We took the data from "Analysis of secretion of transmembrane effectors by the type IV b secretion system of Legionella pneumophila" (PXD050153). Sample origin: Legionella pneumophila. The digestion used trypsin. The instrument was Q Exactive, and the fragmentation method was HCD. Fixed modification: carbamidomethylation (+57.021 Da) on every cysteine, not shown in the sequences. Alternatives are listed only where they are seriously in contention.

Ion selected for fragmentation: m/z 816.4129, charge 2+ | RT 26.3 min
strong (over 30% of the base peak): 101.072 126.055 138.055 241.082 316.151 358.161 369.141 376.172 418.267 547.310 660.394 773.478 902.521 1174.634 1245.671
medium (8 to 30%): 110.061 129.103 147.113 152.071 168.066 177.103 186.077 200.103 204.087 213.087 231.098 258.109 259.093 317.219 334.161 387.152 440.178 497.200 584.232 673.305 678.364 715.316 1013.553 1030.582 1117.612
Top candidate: EEQAGSQELLETGIK
Certainty: firm, 99%
Lower-ranked matches: none found
Mods: none
Theoretical neutral mass: 1630.8050 Da
Precursor error: +3.8 ppm
Matched intensity: 65%
Bonds covered: 12 of 14
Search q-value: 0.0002
From protein: ATP synthase subunit beta (atpD, Q5ZRA1)
Residues: 116-130
Order not shown by the fragments: G13-I14
Matched peaks: {"Imm-Q": 101.072, "y1-H2O": 129.103, "y1": 147.113, "internal-QA": 200.103, "a2": 231.098, "b2-H2O": 241.082, "internal-EQ": 258.109, "b2": 259.093, "y3": 317.219, "b3-H2O": 369.141, "b3": 387.152, "y4": 418.267, "b4-H2O": 440.178, "b5-H2O": 497.200, "y5": 547.310, "b6-H2O": 584.232, "y6": 660.394, "y13-H2O^2+": 678.364, "y7": 773.478, "y8": 902.521, "y9-NH3": 1013.553, "y9": 1030.582, "y10": 1117.612, "y11": 1174.634, "y12": 1245.671}